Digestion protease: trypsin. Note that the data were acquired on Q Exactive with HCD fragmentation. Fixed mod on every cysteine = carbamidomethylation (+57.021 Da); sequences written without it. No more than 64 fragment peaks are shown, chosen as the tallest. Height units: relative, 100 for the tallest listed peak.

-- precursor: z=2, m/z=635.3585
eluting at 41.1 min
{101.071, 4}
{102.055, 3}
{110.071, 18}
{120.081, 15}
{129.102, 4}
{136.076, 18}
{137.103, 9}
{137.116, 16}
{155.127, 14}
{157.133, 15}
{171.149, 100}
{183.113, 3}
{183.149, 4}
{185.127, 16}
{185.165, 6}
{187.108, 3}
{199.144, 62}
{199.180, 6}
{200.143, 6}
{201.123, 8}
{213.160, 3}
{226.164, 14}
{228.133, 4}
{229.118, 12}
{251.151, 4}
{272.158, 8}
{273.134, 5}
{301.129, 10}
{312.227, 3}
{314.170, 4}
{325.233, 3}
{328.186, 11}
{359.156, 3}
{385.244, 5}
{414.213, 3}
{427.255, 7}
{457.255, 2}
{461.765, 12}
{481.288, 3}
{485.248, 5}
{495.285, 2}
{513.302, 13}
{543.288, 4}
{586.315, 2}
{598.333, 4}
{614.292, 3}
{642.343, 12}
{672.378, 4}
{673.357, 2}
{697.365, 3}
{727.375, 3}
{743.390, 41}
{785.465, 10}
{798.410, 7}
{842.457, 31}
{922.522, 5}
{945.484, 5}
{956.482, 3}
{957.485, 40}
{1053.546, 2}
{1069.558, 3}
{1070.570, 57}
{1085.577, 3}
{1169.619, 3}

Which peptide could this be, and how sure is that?
AIYHLEAFVAK[Label:13C(6)15N(2)]
ID confidence: 99%

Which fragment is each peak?
immonium E 102.055, immonium H 110.071, immonium F 120.081, immonium Y 136.076, y(1)-18 137.116, y(1) 155.127, a(2) 157.133, b(2) 185.127, y(2) 226.164, int LEA 314.170, y(3) 325.233, y(6)-17^2 328.186, int IYH 414.213, a(4) 457.255, y(8)^2 461.765, b(4) 485.248, y(9)^2 543.288, b(5) 598.333, y(6) 672.378, b(6) 727.375, y(7) 785.465, b(7) 798.410, y(8) 922.522, b(8) 945.484, y(9) 1085.577

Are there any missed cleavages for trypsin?
Missed cleavages: none.

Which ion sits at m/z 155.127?
Peak at m/z 155.127, assigned y(1): the last residue (K), charge 1+.

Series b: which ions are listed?
b2, b4, b5, b6, b7 and b8.

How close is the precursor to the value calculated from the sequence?
Compared with the calculated m/z (635.3577), the error amounts to +1.3 ppm.